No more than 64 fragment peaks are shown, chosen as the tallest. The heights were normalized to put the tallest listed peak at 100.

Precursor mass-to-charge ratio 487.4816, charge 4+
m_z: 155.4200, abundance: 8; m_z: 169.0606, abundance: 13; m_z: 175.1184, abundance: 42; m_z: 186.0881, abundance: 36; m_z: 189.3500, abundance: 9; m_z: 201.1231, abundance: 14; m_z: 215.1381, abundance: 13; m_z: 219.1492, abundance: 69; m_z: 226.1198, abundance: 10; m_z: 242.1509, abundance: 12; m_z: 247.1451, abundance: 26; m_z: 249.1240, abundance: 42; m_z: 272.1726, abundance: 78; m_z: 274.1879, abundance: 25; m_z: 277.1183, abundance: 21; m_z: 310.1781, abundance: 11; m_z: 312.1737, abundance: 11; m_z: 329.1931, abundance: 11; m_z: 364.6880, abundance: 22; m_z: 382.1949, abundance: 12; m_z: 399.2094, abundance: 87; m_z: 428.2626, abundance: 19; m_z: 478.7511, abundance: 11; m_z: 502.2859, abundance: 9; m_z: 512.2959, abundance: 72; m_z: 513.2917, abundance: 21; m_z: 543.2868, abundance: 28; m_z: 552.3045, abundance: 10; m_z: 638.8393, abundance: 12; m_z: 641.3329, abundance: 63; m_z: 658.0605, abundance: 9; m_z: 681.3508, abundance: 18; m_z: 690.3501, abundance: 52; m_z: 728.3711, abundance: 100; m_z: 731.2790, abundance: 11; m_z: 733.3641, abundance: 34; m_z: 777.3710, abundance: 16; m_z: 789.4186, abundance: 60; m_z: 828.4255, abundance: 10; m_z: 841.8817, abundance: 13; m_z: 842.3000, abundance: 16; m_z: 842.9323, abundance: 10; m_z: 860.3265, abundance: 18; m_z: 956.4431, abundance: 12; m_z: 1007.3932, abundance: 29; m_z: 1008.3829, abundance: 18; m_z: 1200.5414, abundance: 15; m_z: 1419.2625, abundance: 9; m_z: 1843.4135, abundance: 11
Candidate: VFEENKEDDLSELSHR (confidence 0.99)
Calculated monoisotopic mass: 1945.9017 Da
Precursor mass error: -2.3 ppm
Matched intensity: 49%
Backbone bonds with an ion: 9 of 15
Taxon: Mus musculus
Measured neutral mass: 1945.897 Da
Ion assignments:
175.1184 y1
312.1737 y2
399.2094 y3
512.2959 y4
641.3329 y5
728.3711 y6
364.6880 y6++
478.7511 y8++
1200.5414 y10
247.1451 b2
777.3710 y13-H2O++
841.8817 y14-H2O++
219.1492 a2
201.1231 internal LS
249.1240 internal FE-CO
277.1183 internal FE

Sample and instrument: The sample originates from Mus musculus. Protein cleavage by trypsin. Which instrument and fragmentation? Orbitrap Exploris 480 and HCD.